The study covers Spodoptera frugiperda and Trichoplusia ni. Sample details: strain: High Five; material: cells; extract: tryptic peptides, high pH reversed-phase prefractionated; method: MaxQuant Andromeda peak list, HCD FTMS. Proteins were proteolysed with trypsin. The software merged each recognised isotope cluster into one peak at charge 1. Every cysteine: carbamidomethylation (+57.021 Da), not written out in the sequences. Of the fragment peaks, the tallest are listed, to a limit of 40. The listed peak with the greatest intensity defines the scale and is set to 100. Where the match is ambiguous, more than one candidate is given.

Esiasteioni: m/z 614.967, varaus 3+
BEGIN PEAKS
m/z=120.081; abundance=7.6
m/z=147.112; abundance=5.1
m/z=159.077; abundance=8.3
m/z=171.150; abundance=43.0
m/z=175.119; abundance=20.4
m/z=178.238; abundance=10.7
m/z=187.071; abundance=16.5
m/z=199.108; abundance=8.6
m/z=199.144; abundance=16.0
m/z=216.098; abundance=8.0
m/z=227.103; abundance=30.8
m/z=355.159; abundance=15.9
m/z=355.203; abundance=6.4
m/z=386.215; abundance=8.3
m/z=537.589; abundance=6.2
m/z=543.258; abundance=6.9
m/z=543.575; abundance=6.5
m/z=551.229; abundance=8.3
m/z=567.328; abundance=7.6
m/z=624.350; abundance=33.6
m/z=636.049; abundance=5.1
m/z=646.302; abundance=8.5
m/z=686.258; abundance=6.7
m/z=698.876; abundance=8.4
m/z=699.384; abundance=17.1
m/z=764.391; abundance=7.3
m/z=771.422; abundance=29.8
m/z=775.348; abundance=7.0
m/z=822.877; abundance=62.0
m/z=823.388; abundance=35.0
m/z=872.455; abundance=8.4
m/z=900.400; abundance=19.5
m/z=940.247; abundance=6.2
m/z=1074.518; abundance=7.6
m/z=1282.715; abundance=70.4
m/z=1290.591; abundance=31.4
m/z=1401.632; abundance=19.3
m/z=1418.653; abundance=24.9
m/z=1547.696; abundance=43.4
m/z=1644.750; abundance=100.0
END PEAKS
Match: VVPEQSEDSTFGTYKR
Estimated probability: 99%
Competing matches: none
Mods: none
Molecular formula: C80H123N21O29
Monoisotopic mass: 1841.8796 Da
Share of listed intensity explained: 68%
Bonds covered: 10 of 15
Source protein: 6-phosphogluconolactonase (LOC113503107, A0A7E5WIW6)
Organism: Trichoplusia ni
Residues whose order the peaks leave open: S6-E7, D8-S9, T13-K15
Identified fragments: {"y1": 175.119, "y4": 567.328, "y5": 624.350, "y6": 771.422, "y6^2+": 386.215, "y7": 872.455, "y9": 1074.518, "y11": 1290.591, "y12": 1418.653, "y13": 1547.696, "y14": 1644.750, "y14^2+": 822.877, "b2": 199.144, "y12-NH3": 1401.632, "a2": 171.150, "int GT": 159.077, "int PE-CO": 199.108, "int QS": 216.098, "int PE": 227.103, "int PEQ": 355.159, "int PEQSED": 686.258, "F immonium": 120.081}